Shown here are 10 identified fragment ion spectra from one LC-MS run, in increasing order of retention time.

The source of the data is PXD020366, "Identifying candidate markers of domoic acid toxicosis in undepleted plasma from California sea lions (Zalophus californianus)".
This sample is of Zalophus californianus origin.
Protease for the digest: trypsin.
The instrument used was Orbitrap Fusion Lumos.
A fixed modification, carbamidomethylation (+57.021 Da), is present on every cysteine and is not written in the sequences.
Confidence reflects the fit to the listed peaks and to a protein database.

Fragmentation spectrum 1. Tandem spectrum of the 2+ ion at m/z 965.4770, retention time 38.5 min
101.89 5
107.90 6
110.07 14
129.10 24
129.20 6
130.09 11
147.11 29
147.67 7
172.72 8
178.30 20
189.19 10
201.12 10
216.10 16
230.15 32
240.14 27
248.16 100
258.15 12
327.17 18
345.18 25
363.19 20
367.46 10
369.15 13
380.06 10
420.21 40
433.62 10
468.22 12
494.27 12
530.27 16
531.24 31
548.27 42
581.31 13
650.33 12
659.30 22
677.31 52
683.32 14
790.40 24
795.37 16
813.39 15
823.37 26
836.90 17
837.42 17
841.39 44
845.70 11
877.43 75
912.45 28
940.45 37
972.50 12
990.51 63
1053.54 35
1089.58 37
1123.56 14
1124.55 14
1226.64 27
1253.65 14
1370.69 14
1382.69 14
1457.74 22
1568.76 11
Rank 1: GSISQSGSHVLSIEQGDTK (confidence 0.99)
Fragment ions: 110.07 imm H, 129.10 y_1-H2O, 130.09 y_1-NH3, 147.11 y_1, 201.12 int. SI, 216.10 int. SQ, 230.15 a_3, 240.14 b_3-H2O, 248.16 y_2, 258.15 b_3, 327.17 b_4-H2O, 345.18 b_4, 363.19 y_3, 369.15 int. SGSH, 420.21 y_4, 530.27 y_5-H2O, 531.24 y_5-NH3, 548.27 y_5, 659.30 y_6-H2O, 677.31 y_6, 790.40 y_7, 813.39 a_9, 823.37 b_9-H2O, 836.90 y_16^2, 841.39 b_9, 877.43 y_8, 912.45 a_10, 940.45 b_10, 972.50 y_9-H2O, 990.51 y_9, 1053.54 b_11, 1089.58 y_10, 1123.56 b_12-NH3, 1226.64 y_11, 1253.65 b_13, 1370.69 y_13, 1382.69 b_14, 1457.74 y_14, 1568.76 y_15-NH3

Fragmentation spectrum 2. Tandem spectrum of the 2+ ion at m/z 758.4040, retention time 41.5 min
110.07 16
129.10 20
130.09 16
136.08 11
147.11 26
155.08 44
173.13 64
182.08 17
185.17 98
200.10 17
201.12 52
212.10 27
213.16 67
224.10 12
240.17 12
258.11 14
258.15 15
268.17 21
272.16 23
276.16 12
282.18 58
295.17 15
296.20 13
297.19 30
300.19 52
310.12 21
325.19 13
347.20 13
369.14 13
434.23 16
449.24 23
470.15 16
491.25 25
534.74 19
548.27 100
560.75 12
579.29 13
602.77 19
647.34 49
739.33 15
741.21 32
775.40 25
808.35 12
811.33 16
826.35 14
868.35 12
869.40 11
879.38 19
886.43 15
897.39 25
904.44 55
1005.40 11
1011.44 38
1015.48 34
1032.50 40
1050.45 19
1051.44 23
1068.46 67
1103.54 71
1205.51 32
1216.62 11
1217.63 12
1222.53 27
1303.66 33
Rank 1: VLSLAQEQVGGSAEK (confidence 0.99)
Fragment ions: 129.10 y_1-H2O, 130.09 y_1-NH3, 147.11 y_1, 173.13 int. LS-CO, 185.17 a_2, 200.10 int. AQ, 201.12 int. LS, 213.16 b_2, 258.11 int. QE, 258.15 y_2-H2O, 272.16 int. SLA, 276.16 y_2, 282.18 b_3-H2O, 300.19 b_3, 347.20 y_3, 434.23 y_4, 491.25 y_5, 548.27 y_6, 647.34 y_7, 775.40 y_8, 886.43 y_9-H2O, 904.44 y_9, 1015.48 y_10-NH3, 1032.50 y_10, 1103.54 y_11, 1216.62 y_12, 1217.63 y_12+i, 1303.66 y_13

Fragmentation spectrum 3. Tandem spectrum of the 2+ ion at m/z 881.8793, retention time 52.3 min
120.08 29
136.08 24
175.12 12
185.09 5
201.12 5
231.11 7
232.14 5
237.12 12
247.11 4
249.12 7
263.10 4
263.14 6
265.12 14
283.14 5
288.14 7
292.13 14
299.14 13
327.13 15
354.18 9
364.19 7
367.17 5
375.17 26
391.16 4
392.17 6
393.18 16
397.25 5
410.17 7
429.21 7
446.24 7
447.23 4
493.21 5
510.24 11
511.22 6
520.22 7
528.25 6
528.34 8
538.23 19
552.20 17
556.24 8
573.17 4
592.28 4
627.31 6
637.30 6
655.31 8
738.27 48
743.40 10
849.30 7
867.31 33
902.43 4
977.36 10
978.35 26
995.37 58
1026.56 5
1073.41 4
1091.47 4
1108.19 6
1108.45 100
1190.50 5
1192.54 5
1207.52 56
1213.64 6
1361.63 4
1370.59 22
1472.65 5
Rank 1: SGFTYVIQEGECCGR (confidence 0.99)
Fragment ions: 120.08 imm F, 136.08 imm Y, 175.12 y_1, 231.11 int. FT-H2O, 232.14 y_2, 237.12 int. TY-CO, 247.11 int. TY-H2O, 249.12 int. FT, 263.14 int. YV, 265.12 int. TY, 292.13 b_3, 364.19 int. TYV, 375.17 b_4-H2O, 392.17 y_3, 393.18 b_4, 528.25 a_5, 538.23 b_5-H2O, 552.20 y_4, 556.24 b_5, 627.31 a_6, 637.30 b_6-H2O, 655.31 b_6, 738.27 y_6, 849.30 y_7-H2O, 867.31 y_7, 977.36 y_8-H2O, 978.35 y_8-NH3, 995.37 y_8, 1108.45 y_9, 1190.50 y_10-NH3, 1207.52 y_10, 1370.59 y_11

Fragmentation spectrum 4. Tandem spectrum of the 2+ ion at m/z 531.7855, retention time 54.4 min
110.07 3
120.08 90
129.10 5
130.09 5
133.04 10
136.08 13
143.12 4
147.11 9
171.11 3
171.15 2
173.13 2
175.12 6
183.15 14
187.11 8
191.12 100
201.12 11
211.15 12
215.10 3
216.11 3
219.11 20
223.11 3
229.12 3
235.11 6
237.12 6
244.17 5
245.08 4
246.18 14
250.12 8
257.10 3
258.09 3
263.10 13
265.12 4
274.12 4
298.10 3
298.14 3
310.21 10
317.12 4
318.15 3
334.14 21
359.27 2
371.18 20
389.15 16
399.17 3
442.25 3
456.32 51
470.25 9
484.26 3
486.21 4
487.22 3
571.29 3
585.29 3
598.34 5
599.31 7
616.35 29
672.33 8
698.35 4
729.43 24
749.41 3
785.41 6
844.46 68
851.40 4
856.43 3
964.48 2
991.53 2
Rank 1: AFDICPIVK (confidence 0.99)
Fragment ions: 120.08 imm F, 129.10 y_1-H2O, 130.09 y_1-NH3, 133.04 imm C(cam), 147.11 y_1, 183.15 int. PI-CO, 191.12 a_2, 201.12 int. DI-CO, 211.15 int. PI, 219.11 b_2, 229.12 int. DI, 235.11 int. FD-CO, 246.18 y_2, 258.09 int. CP, 263.10 int. FD, 274.12 int. IC, 310.21 int. PIV, 334.14 b_3, 359.27 y_3, 371.18 int. ICP, 389.15 int. DIC, 456.32 y_4, 470.25 int. CPIV, 484.26 int. ICPI, 486.21 int. DICP, 616.35 y_5, 729.43 y_6, 844.46 y_7, 991.53 y_8

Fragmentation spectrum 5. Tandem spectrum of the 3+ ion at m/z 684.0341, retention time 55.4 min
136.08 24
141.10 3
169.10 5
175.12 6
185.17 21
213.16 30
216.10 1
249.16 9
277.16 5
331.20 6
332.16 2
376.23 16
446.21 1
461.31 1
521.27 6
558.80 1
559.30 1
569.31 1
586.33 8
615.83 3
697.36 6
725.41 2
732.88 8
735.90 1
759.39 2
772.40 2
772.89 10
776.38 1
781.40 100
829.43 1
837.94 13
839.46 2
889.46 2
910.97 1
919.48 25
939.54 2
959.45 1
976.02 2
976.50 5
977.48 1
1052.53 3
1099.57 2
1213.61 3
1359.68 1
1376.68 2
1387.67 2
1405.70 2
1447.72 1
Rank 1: VLYLPAYNCTLRPVSQR (confidence 0.99)
Fragment ions: 136.08 imm Y, 141.10 int. PA-CO, 169.10 int. PA, 175.12 y_1, 185.17 a_2, 213.16 b_2, 216.10 int. SQ, 249.16 int. LY-CO, 277.16 int. LY, 332.16 int. PAY, 376.23 b_3, 446.21 int. PAYN, 558.80 y_9^2, 559.30 y_9^2+i, 569.31 y_5-NH3, 586.33 y_5, 615.83 y_10^2, 697.36 y_11^2, 725.41 y_6-NH3, 732.88 y_12^2, 772.40 y_13-H2O^2, 829.43 y_14-NH3^2, 837.94 y_14^2, 910.97 y_15-NH3^2, 919.48 y_15^2, 939.54 y_8-NH3, 976.02 y_16^2, 1099.57 y_9-NH3, 1213.61 y_10-NH3, 1376.68 y_11-NH3, 1447.72 y_12-NH3

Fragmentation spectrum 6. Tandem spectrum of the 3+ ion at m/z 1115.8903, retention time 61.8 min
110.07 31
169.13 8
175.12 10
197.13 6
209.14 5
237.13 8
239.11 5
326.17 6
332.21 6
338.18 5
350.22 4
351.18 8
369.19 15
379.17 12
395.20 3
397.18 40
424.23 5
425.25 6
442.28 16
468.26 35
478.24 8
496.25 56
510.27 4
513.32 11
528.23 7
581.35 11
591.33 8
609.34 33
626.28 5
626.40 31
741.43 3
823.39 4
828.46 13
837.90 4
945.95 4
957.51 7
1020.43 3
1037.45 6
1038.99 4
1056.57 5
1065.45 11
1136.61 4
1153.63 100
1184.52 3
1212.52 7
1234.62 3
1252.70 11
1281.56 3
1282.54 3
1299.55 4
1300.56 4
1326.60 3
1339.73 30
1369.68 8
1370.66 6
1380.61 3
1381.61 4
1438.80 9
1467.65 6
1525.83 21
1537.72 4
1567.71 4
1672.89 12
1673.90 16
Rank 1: TGTHVLPVEQGDMNGHFSVSVPVESDIAPVAR (confidence 0.99)
Fragment ions: 110.07 imm H, 169.13 int. PV-CO, 175.12 y_1, 197.13 int. PV, 209.14 int. HV-CO, 237.13 int. HV, 239.11 int. TH, 326.17 int. PVE, 338.18 int. THV, 350.22 int. HVL, 369.19 a_4, 379.17 b_4-H2O, 395.20 int. GTHV, 397.18 b_4, 425.25 y_4-NH3, 442.28 y_4, 468.26 a_5, 478.24 b_5-H2O, 496.25 b_5, 513.32 y_5, 528.23 int. PVESD, 581.35 a_6, 591.33 b_6-H2O, 609.34 b_6, 626.28 int. PVEQGD, 626.40 y_6, 741.43 y_7, 828.46 y_8, 957.51 y_9, 1056.57 y_10, 1136.61 y_11-NH3, 1153.63 y_11, 1252.70 y_12, 1339.73 y_13, 1438.80 y_14, 1525.83 y_15, 1672.89 y_16, 1673.90 y_16+i

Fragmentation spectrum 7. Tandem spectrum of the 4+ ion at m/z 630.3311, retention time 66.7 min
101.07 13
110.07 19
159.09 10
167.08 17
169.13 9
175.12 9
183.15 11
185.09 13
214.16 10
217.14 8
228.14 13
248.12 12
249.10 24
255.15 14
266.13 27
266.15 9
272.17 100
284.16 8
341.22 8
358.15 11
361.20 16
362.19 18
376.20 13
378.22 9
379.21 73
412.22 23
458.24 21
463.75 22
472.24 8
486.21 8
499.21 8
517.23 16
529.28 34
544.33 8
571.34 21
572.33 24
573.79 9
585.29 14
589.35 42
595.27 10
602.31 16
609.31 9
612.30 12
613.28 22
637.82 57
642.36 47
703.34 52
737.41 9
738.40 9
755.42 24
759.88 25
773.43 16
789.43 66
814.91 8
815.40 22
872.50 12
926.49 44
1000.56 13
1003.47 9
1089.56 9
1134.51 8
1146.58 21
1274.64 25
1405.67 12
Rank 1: QHIPIPSVQLMGAGYHFLAGEPR (confidence 0.99)
Fragment ions: 101.07 a_1, 110.07 imm H, 167.08 int. PS-H2O, 175.12 y_1, 185.09 int. PS, 228.14 int. VQ, 248.12 b_2-H2O, 249.10 b_2-NH3, 255.15 y_2-NH3, 266.13 b_2, 266.15 int. PSV-H2O, 272.17 y_2, 284.16 int. PSV, 341.22 int. VQL, 358.15 int. GYH, 361.20 b_3-H2O, 362.19 b_3-NH3, 378.22 b_7-H2O^2, 379.21 b_3, 412.22 int. PSVQ, 458.24 y_4, 463.75 y_8^2, 529.28 y_5, 571.34 b_5-H2O, 572.33 b_5-NH3, 573.79 y_10^2, 589.35 b_5, 609.31 y_11^2, 637.82 y_12^2, 642.36 y_6, 703.34 y_13^2, 755.42 b_7-H2O, 759.88 y_14^2, 773.43 b_7, 789.43 y_7, 814.91 y_15-H2O^2, 815.40 y_15-NH3^2, 872.50 b_8, 926.49 y_8, 1000.56 b_9, 1089.56 y_9, 1146.58 y_10, 1274.64 y_12, 1405.67 y_13

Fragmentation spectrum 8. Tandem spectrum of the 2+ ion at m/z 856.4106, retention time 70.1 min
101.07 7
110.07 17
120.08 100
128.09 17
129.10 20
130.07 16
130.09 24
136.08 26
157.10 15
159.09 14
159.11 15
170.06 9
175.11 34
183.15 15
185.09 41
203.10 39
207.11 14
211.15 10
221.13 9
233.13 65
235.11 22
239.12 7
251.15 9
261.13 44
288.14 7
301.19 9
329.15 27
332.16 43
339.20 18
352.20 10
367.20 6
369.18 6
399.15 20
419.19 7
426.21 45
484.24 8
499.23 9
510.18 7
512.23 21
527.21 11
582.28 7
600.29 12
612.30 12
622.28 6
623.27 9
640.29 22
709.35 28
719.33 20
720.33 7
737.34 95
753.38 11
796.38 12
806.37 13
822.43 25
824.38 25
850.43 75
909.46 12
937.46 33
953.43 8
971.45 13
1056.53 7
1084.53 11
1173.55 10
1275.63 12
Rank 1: TTFSPLQCTHIPYF (confidence 0.90)
Fragment ions: 101.07 imm Q, 110.07 imm H, 120.08 imm F, 136.08 imm Y, 175.11 a_2, 185.09 b_2-H2O, 203.10 b_2, 329.15 y_2, 332.16 b_3-H2O, 339.20 int. PLQ, 352.20 int. THI, 399.15 int. CTH, 419.19 b_4-H2O, 426.21 y_3, 512.23 int. CTHI, 527.21 int. QCTH, 737.34 int. PLQCTH, 1173.55 b_10, 1275.63 y_10

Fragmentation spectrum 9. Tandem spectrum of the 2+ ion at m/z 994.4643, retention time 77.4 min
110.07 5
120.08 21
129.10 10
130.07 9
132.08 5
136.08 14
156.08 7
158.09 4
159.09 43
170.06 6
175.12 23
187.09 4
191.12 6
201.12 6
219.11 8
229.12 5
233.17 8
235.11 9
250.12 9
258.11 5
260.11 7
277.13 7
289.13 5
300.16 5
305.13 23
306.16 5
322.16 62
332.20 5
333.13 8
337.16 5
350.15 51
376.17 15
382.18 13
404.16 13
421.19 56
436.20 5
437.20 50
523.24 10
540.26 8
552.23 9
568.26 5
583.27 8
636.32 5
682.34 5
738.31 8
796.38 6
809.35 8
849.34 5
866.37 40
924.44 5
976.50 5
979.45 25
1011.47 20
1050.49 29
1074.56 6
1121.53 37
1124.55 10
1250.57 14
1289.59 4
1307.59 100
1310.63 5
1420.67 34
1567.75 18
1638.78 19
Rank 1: WYAFIGEAALGAWDMMR (confidence 0.99)
Fragment ions: 120.08 imm F, 136.08 imm Y, 158.09 y_1-NH3, 159.09 imm W, 175.12 y_1, 191.12 int. AF-CO, 219.11 int. AF, 235.11 int. YA, 258.11 int. GEA, 289.13 y_2-NH3, 306.16 y_2, 322.16 a_2, 332.20 int. AFI, 350.15 b_2, 382.18 int. YAF, 421.19 b_3, 437.20 y_3, 540.26 a_4, 552.23 y_4, 568.26 b_4, 738.31 y_5, 809.35 y_6, 849.34 y_7-NH3, 866.37 y_7, 979.45 y_8, 1050.49 y_9, 1121.53 y_10, 1250.57 y_11, 1289.59 y_12-H2O, 1307.59 y_12, 1420.67 y_13, 1567.75 y_14, 1638.78 y_15

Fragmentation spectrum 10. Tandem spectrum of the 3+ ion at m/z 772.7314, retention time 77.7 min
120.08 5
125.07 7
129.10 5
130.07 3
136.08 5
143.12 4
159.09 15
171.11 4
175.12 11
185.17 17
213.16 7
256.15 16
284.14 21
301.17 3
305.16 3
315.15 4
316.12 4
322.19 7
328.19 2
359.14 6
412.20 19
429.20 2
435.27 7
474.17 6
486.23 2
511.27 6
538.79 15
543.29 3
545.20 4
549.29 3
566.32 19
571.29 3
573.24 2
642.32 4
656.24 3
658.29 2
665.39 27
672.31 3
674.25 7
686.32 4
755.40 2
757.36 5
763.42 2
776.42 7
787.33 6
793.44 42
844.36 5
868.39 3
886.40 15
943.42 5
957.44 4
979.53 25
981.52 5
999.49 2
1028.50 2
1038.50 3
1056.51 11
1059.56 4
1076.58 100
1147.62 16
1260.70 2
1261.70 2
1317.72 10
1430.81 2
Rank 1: IVDGWDAEIGLAPWQVMLFR (confidence 0.99)
Fragment ions: 120.08 imm F, 143.12 int. IG-CO, 159.09 imm W, 171.11 int. IG, 175.12 y_1, 185.17 a_2, 213.16 b_2, 256.15 int. PW-CO, 284.14 int. PW, 305.16 y_2-NH3, 315.15 int. WQ, 316.12 int. DAE, 322.19 y_2, 328.19 b_3, 359.14 int. DGW, 412.20 int. PWQ, 429.20 int. DAEI, 435.27 y_3, 474.17 int. DGWD, 511.27 int. PWQV, 538.79 y_8^2, 543.29 a_5, 549.29 y_4-NH3, 566.32 y_4, 571.29 b_5, 642.32 int. PWQVM, 665.39 y_5, 686.32 b_6, 755.40 int. PWQVML, 757.36 b_7, 776.42 y_6-NH3, 793.44 y_6, 868.39 b_8-H2O, 886.40 b_8, 979.53 y_7, 999.49 b_9, 1038.50 b_10-H2O, 1056.51 b_10, 1059.56 y_8-NH3, 1076.58 y_8, 1147.62 y_9, 1260.70 y_10, 1261.70 y_10+i, 1317.72 y_11, 1430.81 y_12